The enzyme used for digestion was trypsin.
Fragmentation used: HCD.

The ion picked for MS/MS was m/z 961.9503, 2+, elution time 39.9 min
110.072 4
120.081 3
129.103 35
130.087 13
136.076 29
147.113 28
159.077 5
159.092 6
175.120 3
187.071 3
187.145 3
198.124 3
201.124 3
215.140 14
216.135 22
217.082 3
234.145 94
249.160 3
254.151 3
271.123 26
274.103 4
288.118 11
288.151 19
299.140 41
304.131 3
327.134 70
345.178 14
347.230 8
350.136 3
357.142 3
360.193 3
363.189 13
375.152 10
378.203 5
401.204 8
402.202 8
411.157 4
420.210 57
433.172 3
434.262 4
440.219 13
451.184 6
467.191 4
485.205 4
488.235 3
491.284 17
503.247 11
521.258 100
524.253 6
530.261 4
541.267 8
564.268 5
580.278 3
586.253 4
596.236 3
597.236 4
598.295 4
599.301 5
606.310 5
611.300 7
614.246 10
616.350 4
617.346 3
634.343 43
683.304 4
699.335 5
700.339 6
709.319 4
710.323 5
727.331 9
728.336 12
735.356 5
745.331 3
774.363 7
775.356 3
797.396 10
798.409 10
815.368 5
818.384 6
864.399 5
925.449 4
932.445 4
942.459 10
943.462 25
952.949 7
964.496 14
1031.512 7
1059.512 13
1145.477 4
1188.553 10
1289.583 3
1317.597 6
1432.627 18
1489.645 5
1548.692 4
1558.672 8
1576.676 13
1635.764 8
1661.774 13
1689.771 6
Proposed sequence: MRPPEYWVEEDGSLSK
Conf.: fair, 70%
Other candidates: MRPPEYWVEEDGSISK, speculative, 30%
Measured neutral mass: 1921.886 Da
Marked peaks under the best match:
m/z 129.10: y1-H2O
m/z 130.09: y1-NH3
m/z 136.08: Imm-Y
m/z 147.11: y1
m/z 159.09: Imm-W
m/z 201.12: internal SL
m/z 216.14: y2-H2O
m/z 234.15: y2
m/z 271.12: b2-NH3
m/z 288.15: b2
m/z 345.18: internal GSLS
m/z 347.23: y3
m/z 434.26: y4
m/z 491.28: y5
m/z 521.26: b8-H2O++
m/z 530.26: b8++
m/z 606.31: y6
m/z 611.30: b5
m/z 735.36: y7
m/z 745.33: b12++
m/z 774.36: b6
m/z 818.38: y14++
m/z 864.40: y8
m/z 952.95: precursor-H2O++
m/z 1031.51: a8
m/z 1059.51: b8
m/z 1188.55: b9
m/z 1317.60: b10
m/z 1432.63: b11
m/z 1489.65: b12
m/z 1548.69: a13
m/z 1558.67: b13-H2O
m/z 1576.68: b13
m/z 1635.76: y14
m/z 1661.77: a14
m/z 1689.77: b14